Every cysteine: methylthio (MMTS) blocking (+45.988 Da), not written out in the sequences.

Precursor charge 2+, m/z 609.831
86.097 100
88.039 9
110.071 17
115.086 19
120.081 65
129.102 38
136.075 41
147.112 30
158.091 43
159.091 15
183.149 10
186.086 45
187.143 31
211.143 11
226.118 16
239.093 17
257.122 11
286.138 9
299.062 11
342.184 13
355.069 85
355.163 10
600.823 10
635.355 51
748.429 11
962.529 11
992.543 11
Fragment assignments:
147.112 y1+
635.355 y5+
748.429 y6+
962.529 y8+
186.086 b2+
257.122 b3+
129.102 y1-H2O+
158.091 a2+
600.823 prec-H2O++
183.149 int(LP-CO)
211.143 int(LP)
286.138 int(ADV)
342.184 int(PLM)
86.097 imm(L/I)
88.039 imm(D)
120.081 imm(F)
Top candidate: NAADVLPLMFK (0.99)
Monoisotopic mass: 1217.6478 Da; Matched intensity: 63%; Cleavages seen: 5 of 10; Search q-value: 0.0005; From protein: Mannan polymerase I complex VAN1 subunit (VAN1, P23642); Protein positions: 201-211; Order not shown by the fragments: N1-A2, D4-V5, P7-F10

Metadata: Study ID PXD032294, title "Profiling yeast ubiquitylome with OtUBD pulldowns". Source organism: Saccharomyces cerevisiae. Conditions of this sample: material: whole cell lysate, affinity pulldown eluate; medium: YPD; time: mid-exponential phase. The enzyme used for digestion was trypsin. MS used: Q Exactive.